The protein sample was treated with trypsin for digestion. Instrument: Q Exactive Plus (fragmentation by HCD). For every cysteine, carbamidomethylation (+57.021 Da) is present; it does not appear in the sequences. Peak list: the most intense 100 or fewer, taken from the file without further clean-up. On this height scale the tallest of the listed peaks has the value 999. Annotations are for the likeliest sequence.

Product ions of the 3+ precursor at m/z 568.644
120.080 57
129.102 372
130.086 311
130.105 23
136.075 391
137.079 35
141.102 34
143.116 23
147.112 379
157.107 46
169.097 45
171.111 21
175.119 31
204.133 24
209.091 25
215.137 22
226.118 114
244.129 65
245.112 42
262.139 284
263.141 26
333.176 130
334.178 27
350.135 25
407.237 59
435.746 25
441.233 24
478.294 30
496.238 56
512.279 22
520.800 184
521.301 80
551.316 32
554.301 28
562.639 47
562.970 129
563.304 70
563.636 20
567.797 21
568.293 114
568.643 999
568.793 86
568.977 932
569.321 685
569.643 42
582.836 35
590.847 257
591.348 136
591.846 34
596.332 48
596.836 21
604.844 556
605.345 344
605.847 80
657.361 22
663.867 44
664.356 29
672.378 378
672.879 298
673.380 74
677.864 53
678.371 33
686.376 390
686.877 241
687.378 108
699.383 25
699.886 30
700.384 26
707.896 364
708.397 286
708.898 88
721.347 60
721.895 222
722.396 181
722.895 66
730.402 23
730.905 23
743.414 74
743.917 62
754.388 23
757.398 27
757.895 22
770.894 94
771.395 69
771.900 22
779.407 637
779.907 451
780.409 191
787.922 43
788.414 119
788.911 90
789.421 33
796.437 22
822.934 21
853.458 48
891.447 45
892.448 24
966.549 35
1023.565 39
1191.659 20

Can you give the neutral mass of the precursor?
Applying (m/z − 1.00728) × 3 yields 1702.910 Da.

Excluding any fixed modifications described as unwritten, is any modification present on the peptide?
No.

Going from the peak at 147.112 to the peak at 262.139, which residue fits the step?
The peaks are 115.027 apart, matching aspartate (D) with residue mass 115.027.

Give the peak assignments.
{"568.643": "parent^3", "568.977": "parent^3 iso1", "779.407": "b16^2", "604.844": "b13^2", "779.907": "b16^2 iso1", "136.075": "imm Y", "686.376": "b14^2", "147.112": "y1", "129.102": "y1-18", "605.345": "b13^2 iso1", "130.086": "y1-17", "262.139": "y2", "686.877": "b14^2 iso1", "721.895": "b15^2", "780.409": "b16^2 iso2", "520.800": "b11^2", "722.396": "b15^2 iso1", "333.176": "y3", "562.970": "parent-17^3", "226.118": "internal GPA", "687.378": "b14^2 iso2", "770.894": "b16-17^2", "605.847": "b13^2 iso2", "521.301": "b11^2 iso1", "563.304": "parent-17^3 iso1", "771.395": "b16-17^2 iso1", "722.895": "b15^2 iso2", "244.129": "y2-18", "721.347": "y7", "407.237": "b8^2", "496.238": "y4", "677.864": "b14-17^2", "596.332": "b13-17^2", "853.458": "b9-17", "562.639": "parent-18^3", "169.097": "internal PA", "891.447": "y9", "245.112": "y2-17", "1023.565": "b11-17", "137.079": "imm Y iso1", "966.549": "b10-17", "141.102": "internal PA-28", "678.371": "b14-17^2 iso1", "334.178": "y3 iso1", "263.141": "y2 iso1", "350.135": "internal YAD", "435.746": "b9^2", "892.448": "y9 iso1", "130.105": "y1-18 iso1", "143.116": "internal IG-28", "657.361": "b7", "796.437": "b8-17", "771.900": "b16-17^2 iso2", "596.836": "b13-17^2 iso1", "171.111": "internal IG", "563.636": "parent-17^3 iso2", "1191.659": "b13-17"}

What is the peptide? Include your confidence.
RAIGTTGRGIGPAYADK - almost certain

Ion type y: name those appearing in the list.
y1, y2, y3, y4, y7 and y9.